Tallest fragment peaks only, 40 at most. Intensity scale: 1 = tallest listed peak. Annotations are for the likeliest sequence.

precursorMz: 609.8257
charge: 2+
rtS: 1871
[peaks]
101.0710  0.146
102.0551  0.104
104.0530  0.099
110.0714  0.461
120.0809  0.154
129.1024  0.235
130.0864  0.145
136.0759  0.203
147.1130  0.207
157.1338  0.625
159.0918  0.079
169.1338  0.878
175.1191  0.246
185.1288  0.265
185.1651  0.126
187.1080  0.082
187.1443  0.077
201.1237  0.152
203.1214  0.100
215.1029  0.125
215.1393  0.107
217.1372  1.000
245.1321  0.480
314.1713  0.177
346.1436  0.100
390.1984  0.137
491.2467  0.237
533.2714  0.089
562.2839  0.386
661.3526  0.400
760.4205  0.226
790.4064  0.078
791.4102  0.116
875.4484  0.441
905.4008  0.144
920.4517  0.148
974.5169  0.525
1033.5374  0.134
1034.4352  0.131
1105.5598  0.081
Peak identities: 102.0551 [immonium E], 104.0530 [immonium M], 129.1024 [y1-H2O], 130.0864 [y1-NH3], 147.1130 [y1], 187.1080 [internal VD-CO], 215.1029 [internal VD], 217.1372 [a2], 245.1321 [b2], 314.1713 [internal VDV], 346.1436 [internal MVD], 390.1984 [y3], 491.2467 [y4], 562.2839 [y5], 661.3526 [y6], 760.4205 [y7], 875.4484 [y8], 974.5169 [y9], 1105.5598 [y10]
Potential peptides:
- LMVDVVATNEK - almost certain, 99%
Modified residues: none
Formula: C52H91N13O18S
Monoisotopic mass: 1217.6326 Da
Mass error: +3.5 ppm
Share of listed intensity explained: 54%
Precursor neutral mass: 1217.637 Da

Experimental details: Digestion was done with trypsin. Fragmentation: HCD.